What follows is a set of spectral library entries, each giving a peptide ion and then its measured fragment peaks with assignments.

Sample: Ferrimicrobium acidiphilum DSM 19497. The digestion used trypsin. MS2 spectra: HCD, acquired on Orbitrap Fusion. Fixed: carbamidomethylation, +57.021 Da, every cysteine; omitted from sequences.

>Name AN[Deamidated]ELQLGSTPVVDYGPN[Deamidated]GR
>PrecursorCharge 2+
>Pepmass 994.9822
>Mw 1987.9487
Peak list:
173.395 → 336
186.629 → 45
187.071 → 80 b2
232.140 → 149 y2
316.114 → 222 b3
349.207 → 42
375.730 → 41
429.200 → 135 b4
444.219 → 43 y4
501.242 → 135 y5
557.258 → 142 b5
664.309 → 244 y6
670.347 → 83 b6
727.360 → 58 b7
779.335 → 178 y7
878.408 → 140 y8
977.478 → 65 y9
1074.525 → 772 y10
1175.574 → 237 y11
1262.609 → 249 y12
1319.624 → 1000 y13
1432.712 → 408 y14
1543.766 → 73 y15-NH3
1560.739 → 82
1842.223 → 74
Estimated confidence: 98%

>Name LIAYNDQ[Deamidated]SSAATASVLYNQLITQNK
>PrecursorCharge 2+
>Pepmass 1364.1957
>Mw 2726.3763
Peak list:
173.391 → 207
199.180 → 89 a2
227.175 → 162 b2
230.114 → 43 int TQ
243.108 → 41 int NQ
261.155 → 220 y2
298.213 → 211 b3
349.150 → 51 int AYN
359.120 → 49 int NDQ[Deamidated]
371.203 → 62 y3-H2O
372.189 → 81 y3-NH3
389.214 → 112 y3
393.140 → 47 int YND
433.283 → 70 a4
461.278 → 42 b4
462.234 → 41 int IAYN
464.178 → 111 int AYND
473.236 → 56 y4-NH3
490.263 → 1000 y4
519.256 → 57 int LYNQ
522.185 → 50 int YNDQ[Deamidated]
575.322 → 53 b5
593.221 → 91
603.348 → 369 y5
632.341 → 59
662.251 → 38
673.318 → 56 b6-NH3
680.257 → 39
689.281 → 44
690.348 → 69 b6
706.306 → 66
716.432 → 288 y6
732.245 → 44
749.281 → 39
775.330 → 47
793.332 → 51
801.393 → 48
802.357 → 76 b7-NH3
819.396 → 96 b7
820.324 → 40
821.318 → 50
827.465 → 81 y7-NH3
838.327 → 84
844.490 → 208 y7
888.408 → 53 b8-H2O
889.412 → 60
906.416 → 62 b8
909.362 → 88
933.408 → 56
934.385 → 45
941.504 → 63 y8-NH3
951.414 → 79
958.533 → 501 y8
975.441 → 62 b9-H2O
992.400 → 72
993.429 → 56
1010.410 → 53
1022.451 → 76
1029.468 → 43
1046.476 → 101 b10-H2O
1063.443 → 51
1064.484 → 89 b10
1081.500 → 47
1104.579 → 76 y9-NH3
1105.500 → 47
1117.525 → 43 b11-H2O
1118.519 → 57 b11-H2O 13C
1121.599 → 671 y9
1135.530 → 112 b11
1217.658 → 60 y10-NH3
1218.598 → 95
1219.583 → 68
1234.684 → 801 y10
1236.666 → 130
1237.600 → 39
1289.615 → 75 b13-H2O
1290.609 → 82 b13-H2O 13C
1307.633 → 41
1333.753 → 273 y11
1377.661 → 50
1403.757 → 68 y12-NH3
1420.785 → 644 y12
1458.700 → 41
1474.792 → 43 y13-NH3
1475.745 → 58
1476.724 → 50
1491.823 → 464 y13
1574.850 → 40 y14-H2O
1575.848 → 62 y14-NH3
1592.868 → 650 y14
1645.907 → 48 y15-H2O
1646.893 → 98 y15-NH3
1647.873 → 45
1663.905 → 531 y15
1734.942 → 254 y16
1735.946 → 299 y16 13C
1804.944 → 48 y17-NH3
1821.976 → 228 y17
1891.991 → 45 y18-NH3
1909.007 → 219 y18
Estimated confidence: 98%